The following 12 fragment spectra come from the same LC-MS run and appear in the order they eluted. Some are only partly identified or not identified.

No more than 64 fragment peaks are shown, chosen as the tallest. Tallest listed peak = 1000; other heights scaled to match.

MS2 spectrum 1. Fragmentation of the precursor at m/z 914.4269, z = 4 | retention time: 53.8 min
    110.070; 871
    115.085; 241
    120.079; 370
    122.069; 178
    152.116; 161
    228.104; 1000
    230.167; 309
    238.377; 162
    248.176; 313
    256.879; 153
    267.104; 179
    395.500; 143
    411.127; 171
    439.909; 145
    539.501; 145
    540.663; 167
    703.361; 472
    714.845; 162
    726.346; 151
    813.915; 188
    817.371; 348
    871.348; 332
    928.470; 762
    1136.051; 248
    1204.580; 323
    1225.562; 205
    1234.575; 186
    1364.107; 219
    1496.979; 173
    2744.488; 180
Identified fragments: no assignments
Potential peptides: unassigned

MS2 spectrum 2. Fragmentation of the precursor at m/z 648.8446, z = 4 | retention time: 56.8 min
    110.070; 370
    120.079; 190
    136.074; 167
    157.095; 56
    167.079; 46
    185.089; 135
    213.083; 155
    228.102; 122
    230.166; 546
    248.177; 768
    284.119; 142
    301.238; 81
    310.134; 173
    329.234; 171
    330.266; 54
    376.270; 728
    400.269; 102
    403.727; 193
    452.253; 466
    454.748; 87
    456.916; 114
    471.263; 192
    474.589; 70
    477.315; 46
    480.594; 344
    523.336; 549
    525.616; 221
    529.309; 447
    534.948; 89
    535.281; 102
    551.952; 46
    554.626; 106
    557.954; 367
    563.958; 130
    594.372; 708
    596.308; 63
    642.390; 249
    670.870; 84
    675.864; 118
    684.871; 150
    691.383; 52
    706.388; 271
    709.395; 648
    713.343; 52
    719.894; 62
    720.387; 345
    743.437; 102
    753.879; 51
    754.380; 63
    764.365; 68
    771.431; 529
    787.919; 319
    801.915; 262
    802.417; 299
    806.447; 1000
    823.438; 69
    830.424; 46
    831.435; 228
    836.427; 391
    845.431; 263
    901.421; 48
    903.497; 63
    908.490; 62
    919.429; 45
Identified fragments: no assignments
Potential peptides: no confident match

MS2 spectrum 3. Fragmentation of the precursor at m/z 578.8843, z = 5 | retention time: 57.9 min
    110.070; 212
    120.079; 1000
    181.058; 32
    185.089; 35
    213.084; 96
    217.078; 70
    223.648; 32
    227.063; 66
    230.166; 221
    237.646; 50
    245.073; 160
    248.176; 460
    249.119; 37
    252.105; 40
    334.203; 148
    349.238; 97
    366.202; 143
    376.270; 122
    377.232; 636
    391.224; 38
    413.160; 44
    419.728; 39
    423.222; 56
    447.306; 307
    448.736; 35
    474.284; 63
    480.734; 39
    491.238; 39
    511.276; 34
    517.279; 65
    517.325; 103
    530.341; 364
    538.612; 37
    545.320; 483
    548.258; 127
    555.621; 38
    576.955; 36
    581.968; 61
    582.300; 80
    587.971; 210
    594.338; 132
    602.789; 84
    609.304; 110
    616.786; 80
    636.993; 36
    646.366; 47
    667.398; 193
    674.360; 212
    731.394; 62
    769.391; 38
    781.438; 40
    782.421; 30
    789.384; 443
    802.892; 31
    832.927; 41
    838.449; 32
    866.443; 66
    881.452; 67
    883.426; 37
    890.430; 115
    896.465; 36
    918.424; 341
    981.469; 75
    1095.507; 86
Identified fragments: no assignments
Potential peptides: none found

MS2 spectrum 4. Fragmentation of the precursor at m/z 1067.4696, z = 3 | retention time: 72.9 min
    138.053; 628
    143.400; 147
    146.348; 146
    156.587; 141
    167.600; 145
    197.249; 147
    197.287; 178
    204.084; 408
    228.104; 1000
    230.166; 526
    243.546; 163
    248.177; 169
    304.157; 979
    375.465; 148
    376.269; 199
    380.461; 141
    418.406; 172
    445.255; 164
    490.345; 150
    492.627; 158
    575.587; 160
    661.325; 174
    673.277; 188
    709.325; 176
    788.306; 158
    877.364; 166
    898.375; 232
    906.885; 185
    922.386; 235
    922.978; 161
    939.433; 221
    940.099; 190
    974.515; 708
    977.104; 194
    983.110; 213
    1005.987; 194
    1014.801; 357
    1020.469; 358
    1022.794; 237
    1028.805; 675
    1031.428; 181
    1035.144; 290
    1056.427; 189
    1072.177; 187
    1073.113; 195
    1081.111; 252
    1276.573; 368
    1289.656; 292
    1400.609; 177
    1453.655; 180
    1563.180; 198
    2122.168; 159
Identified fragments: no assignments
Potential peptides: no peptide assigned

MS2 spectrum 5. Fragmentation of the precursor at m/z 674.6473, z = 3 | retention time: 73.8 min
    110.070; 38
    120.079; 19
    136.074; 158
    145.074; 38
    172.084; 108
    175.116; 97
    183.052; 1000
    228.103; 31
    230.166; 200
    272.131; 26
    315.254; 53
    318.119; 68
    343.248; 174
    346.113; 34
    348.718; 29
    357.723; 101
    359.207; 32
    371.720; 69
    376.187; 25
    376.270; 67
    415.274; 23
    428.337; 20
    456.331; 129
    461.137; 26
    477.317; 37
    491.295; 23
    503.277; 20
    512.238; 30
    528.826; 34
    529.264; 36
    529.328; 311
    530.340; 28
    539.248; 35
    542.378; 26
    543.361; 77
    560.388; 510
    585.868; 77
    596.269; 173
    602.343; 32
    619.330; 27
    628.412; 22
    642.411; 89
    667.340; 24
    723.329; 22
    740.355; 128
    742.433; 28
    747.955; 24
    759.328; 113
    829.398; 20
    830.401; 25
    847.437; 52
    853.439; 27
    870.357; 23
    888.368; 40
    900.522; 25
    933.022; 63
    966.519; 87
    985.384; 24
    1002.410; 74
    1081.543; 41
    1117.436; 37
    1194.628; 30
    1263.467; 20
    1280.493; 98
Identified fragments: no assignments
Potential peptides: no confident match

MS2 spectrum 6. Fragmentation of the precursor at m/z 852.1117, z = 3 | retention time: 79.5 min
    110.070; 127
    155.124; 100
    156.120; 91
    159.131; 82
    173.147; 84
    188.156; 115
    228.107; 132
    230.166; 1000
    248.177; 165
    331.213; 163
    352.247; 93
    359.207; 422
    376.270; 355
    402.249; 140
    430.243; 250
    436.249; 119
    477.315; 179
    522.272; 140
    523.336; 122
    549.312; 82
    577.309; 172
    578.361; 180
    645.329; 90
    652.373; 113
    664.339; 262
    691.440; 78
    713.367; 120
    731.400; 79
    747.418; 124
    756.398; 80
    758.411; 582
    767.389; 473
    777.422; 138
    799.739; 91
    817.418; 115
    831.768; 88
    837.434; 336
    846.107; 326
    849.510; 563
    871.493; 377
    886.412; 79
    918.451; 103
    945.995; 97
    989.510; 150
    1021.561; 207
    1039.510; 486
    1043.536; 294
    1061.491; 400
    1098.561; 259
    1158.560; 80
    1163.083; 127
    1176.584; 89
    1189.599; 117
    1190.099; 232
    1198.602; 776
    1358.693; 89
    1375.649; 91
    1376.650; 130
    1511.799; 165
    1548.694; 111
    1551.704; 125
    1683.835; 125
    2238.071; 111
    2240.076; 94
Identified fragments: no assignments
Potential peptides: unknown

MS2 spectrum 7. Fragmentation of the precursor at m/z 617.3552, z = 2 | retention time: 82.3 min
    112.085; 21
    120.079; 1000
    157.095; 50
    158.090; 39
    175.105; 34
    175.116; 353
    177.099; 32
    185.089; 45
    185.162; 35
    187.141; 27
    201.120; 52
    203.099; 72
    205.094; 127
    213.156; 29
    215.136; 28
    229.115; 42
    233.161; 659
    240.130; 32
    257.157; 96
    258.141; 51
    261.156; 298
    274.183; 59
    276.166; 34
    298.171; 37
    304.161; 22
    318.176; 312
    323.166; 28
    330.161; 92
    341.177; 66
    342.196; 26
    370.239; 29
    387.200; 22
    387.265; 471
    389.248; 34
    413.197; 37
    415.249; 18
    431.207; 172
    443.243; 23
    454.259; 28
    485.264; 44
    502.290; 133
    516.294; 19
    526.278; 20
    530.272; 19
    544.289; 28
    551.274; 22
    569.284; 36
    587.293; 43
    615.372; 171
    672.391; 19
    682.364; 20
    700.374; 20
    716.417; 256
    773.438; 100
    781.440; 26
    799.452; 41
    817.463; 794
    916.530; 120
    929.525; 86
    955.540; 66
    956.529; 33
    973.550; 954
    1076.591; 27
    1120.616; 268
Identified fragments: no assignments
Potential peptides: none found

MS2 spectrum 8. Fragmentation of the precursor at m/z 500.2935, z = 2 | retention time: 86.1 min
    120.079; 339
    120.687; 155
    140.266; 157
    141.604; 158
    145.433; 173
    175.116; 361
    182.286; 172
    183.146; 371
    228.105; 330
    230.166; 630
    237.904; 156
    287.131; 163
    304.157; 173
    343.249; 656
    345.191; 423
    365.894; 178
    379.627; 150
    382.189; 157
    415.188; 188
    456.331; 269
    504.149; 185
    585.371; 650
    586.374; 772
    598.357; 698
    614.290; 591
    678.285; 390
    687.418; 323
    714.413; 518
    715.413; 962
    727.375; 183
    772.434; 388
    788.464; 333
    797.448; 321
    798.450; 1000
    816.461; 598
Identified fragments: no assignments
Potential peptides: no confident match

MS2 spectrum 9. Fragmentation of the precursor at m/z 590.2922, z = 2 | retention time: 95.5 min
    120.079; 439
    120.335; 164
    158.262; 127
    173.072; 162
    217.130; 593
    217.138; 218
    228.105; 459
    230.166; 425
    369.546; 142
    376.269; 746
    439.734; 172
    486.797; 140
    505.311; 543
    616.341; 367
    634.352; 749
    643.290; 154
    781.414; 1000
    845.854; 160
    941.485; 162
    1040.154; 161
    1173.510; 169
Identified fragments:
y1+ 376.27
y2+ 505.31
y3-H2O+ 616.34
y3+ 634.35
Potential peptides:
- (ac)-MERSEEK(tmt): 0.35

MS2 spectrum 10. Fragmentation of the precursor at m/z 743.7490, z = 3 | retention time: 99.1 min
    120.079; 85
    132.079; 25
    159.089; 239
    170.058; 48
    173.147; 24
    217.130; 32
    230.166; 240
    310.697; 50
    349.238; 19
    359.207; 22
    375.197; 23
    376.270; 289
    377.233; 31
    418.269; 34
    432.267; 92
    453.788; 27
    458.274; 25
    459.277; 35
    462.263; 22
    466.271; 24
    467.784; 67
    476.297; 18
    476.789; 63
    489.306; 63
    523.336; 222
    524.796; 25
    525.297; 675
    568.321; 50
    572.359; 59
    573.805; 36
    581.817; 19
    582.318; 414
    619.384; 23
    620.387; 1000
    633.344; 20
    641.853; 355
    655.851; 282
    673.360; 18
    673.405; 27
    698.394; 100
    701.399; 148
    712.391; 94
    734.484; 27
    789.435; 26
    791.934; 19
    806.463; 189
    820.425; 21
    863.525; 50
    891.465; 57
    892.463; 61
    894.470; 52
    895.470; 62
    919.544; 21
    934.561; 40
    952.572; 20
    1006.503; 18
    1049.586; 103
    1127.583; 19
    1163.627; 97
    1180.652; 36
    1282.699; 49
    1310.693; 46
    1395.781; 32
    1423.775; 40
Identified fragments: no assignments
Potential peptides: none found

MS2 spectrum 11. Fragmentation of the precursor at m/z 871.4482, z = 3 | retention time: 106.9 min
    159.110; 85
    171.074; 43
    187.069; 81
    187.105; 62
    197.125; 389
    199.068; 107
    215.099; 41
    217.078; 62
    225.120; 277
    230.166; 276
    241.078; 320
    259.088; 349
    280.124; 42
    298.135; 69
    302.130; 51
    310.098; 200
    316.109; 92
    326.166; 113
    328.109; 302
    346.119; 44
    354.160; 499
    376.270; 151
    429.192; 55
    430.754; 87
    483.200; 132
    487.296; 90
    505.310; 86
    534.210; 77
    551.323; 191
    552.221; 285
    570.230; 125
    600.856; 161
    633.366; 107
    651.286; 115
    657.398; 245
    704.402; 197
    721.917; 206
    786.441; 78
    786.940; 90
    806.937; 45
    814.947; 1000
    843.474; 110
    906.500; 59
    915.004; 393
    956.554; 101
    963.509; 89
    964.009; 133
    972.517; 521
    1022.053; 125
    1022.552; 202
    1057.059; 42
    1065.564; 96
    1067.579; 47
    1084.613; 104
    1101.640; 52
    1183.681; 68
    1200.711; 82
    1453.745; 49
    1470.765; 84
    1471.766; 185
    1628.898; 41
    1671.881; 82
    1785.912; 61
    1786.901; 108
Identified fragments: no assignments
Potential peptides: no reliable match

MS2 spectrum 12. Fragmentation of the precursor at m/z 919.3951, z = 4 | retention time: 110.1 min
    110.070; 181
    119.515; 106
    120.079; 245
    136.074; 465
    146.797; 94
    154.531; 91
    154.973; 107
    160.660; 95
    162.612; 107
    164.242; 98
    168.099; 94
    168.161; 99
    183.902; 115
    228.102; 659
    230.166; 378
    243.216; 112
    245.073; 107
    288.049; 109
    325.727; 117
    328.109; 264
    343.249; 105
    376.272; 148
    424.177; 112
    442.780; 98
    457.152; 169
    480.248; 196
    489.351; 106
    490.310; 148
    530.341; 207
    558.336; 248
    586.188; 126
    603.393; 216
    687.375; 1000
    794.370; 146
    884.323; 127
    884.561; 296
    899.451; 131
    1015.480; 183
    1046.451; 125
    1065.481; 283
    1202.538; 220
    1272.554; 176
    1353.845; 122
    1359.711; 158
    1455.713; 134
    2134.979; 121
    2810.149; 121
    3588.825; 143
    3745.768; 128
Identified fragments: no assignments
Potential peptides: no peptide assigned

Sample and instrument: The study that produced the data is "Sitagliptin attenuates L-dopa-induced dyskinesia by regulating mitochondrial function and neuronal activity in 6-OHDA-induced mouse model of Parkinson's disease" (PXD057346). In terms of species, the sample is from Mus musculus. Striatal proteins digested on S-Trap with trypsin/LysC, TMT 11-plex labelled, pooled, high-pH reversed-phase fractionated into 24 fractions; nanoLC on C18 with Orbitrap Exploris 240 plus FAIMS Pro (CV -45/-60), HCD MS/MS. The enzyme used for digestion was trypsin. Fragmentation was carried out by HCD, with Orbitrap Exploris 240 as the instrument.